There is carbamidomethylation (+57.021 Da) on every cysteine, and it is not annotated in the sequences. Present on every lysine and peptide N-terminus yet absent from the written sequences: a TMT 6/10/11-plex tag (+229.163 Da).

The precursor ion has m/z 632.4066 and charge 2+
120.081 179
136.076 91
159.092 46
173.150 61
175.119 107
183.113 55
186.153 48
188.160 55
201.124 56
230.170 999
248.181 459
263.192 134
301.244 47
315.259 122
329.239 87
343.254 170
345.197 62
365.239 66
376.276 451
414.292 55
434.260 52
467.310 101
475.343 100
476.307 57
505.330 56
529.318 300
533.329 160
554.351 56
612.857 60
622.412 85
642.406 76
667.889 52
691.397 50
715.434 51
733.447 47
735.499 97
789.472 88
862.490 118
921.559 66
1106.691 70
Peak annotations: 120.081 = immonium F; 230.170 = whole tag; 315.259 = a1; 343.254 = b1; 376.276 = y1; 414.292 = b2; 475.343 = y2; 529.318 = b3; 622.412 = y3; 642.406 = b4; 735.499 = y4; 789.472 = b5; 921.559 = y6
Ranking: {"IADIFVK": "confident, 99%"}
Monoisotopic mass: 1262.8004 Da
Precursor mass error: -1.4 ppm
Intensity explained: 55%
Cleavages seen: 6 of 6
Residues whose order the peaks leave open: none

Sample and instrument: Species sampled: Homo sapiens. Conditions of this sample: material: lung tissue; clinical group: never-smoker lung adenocarcinoma without EGFR or ALK alteration; extract: tryptic peptides, high-pH reversed-phase fraction, global proteome; fraction: 22. Digestion was done with trypsin. Precursors were fragmented using HCD; instrument: Q Exactive.